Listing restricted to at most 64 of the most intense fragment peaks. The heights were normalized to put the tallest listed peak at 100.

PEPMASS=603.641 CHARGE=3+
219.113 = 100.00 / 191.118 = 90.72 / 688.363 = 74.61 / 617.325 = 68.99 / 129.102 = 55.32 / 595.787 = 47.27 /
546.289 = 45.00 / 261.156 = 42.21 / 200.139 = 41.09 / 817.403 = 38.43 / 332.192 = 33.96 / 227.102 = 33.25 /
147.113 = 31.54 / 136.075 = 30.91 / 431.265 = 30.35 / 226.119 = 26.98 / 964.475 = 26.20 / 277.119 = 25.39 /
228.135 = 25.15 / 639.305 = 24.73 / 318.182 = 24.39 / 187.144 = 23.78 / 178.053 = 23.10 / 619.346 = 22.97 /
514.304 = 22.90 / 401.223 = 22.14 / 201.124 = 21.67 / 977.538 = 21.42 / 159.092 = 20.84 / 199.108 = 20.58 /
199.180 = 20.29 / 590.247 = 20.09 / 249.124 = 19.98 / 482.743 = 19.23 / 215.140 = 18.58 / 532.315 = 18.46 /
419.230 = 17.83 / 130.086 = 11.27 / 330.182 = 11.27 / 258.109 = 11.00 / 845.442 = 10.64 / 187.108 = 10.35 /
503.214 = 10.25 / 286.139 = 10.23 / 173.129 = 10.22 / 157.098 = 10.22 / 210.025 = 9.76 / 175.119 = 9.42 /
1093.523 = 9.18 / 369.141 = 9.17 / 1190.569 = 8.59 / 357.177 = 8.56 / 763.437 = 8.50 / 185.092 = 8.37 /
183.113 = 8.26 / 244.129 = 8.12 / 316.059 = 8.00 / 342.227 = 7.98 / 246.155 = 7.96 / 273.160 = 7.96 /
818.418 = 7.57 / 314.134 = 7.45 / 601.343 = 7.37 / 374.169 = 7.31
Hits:
- AFVTLSPEFEAADVANK, very high, 99%
Molecular formula: C82H125N19O27 | Monoisotopic mass: 1807.8992 Da | Explained intensity: 78% | Backbone bonds with an ion: 15 of 16 | Organism: Dictyostelium discoideum | Neutral mass: 1807.901 Da | Residues whose order the peaks leave open: A1-F2
Explained peaks:
mz,ion
147.113,y1
261.156,y2
332.192,y3
431.265,y4
546.289,y5
617.325,y6
688.363,y7
817.403,y8
964.475,y9
482.743,y9++
1093.523,y10
1190.569,y11
595.787,y11++
639.305,y12++
219.113,b2
318.182,b3
419.230,b4
532.315,b5
619.346,b6
845.442,b8
129.102,y1-H2O
130.086,y1-NH3
244.129,y2-NH3
401.223,b4-H2O
514.304,b5-H2O
191.118,a2
157.098,internal SP-CO
173.129,internal VT-CO
183.113,internal VT-H2O
185.092,internal SP
187.144,internal TL-CO
199.108,internal PE-CO
201.124,internal VT
215.140,internal TL
227.102,internal PE
249.124,internal EF-CO
258.109,internal AAD
277.119,internal EF
286.139,internal ADV
314.134,internal SPE
357.177,internal AADV
374.169,internal PEF
503.214,internal PEFE

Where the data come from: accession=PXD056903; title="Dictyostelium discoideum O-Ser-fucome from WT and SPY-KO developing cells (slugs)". The sample derives from Dictyostelium discoideum. Sample details: strain: AX3; genotype: wild type; treatment: immunoprecipitation with anti-O-Ser-fucose antibody; extract: anti-FOS immunoprecipitate. Cleaved with trypsin. Mass spectrometer: Q Exactive Plus. Fragmentation method: HCD.